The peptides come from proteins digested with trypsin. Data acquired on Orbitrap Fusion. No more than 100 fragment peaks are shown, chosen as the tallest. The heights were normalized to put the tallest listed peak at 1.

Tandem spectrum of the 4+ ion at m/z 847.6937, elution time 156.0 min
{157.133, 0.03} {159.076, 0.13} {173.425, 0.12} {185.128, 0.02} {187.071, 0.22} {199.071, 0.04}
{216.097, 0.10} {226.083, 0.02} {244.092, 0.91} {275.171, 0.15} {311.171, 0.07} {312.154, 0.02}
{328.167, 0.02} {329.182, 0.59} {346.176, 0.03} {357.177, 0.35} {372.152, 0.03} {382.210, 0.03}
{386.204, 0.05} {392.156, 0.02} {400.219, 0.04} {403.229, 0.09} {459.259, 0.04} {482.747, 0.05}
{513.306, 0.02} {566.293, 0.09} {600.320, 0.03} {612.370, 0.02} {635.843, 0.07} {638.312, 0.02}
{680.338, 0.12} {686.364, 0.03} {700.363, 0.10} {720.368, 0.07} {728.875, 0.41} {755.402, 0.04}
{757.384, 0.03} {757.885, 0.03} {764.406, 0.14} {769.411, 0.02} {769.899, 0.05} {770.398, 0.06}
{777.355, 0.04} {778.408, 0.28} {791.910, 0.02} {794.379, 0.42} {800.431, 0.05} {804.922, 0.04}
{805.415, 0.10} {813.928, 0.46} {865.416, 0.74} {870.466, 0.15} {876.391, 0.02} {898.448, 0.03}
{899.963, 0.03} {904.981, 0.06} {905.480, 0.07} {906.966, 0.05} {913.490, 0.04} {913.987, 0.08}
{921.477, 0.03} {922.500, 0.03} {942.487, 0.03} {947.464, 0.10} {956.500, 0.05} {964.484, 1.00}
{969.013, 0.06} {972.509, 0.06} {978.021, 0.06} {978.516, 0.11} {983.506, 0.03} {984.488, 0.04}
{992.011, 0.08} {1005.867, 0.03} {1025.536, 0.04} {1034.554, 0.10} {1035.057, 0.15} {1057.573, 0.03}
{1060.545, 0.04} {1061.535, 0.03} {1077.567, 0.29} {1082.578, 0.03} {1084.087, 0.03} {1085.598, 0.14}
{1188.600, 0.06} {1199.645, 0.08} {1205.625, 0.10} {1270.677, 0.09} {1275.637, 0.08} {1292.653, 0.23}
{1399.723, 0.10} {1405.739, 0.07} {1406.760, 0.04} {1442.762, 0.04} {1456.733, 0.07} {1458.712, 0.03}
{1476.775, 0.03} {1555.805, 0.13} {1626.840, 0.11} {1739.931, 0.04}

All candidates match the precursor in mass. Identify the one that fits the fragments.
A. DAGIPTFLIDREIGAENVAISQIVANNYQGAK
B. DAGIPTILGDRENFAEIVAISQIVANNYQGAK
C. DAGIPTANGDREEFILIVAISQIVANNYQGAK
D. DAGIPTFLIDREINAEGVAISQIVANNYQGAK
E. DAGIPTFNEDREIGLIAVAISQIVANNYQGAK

D, sequence DAGIPTFLIDREINAEGVAISQIVANNYQGAK. In terms of matched b and y ions, the counts are 21 for A, 20 for B, 20 for C, 25 for D and 20 for E.

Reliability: confident, 99%
Fragment matches:
964.484 y9
244.092 b3
865.416 y8
329.182 a4
813.928 b15++
794.379 y7
357.177 b4
1077.567 y10
778.408 b14++
1292.653 y12
187.071 b2
275.171 y3
159.076 a2
1555.805 b14
680.338 y6
1626.840 b15
805.415 b15-NH3++
1205.625 y11
216.097 a3
947.464 y9-NH3
566.293 y5
403.229 y4
992.011 b19++
1199.645 b11
1275.637 y12-NH3
1405.739 y13
770.398 b14-NH3++ M+1
1188.600 y11-NH3
906.966 b17++
482.747 y9++
956.500 b18++
769.899 b14-NH3++
386.204 y4-NH3
804.922 b15-H2O++
777.355 y7-NH3
400.219 int(AISQ)
1060.545 y10-NH3
459.259 int(IPTF)
1025.536 b10-H2O
157.133 int(AI-CO)
600.320 b11++
1476.775 y14
983.506 b19-NH3++
898.448 b17-NH3++
346.176 int(PTF)
372.152 int(NAEG)
185.128 int(AI)
328.167 int(PTF-H2O)
769.411 b14-H2O++
226.083 b3-H2O
392.156 int(NNY)
638.312 y12-NH3++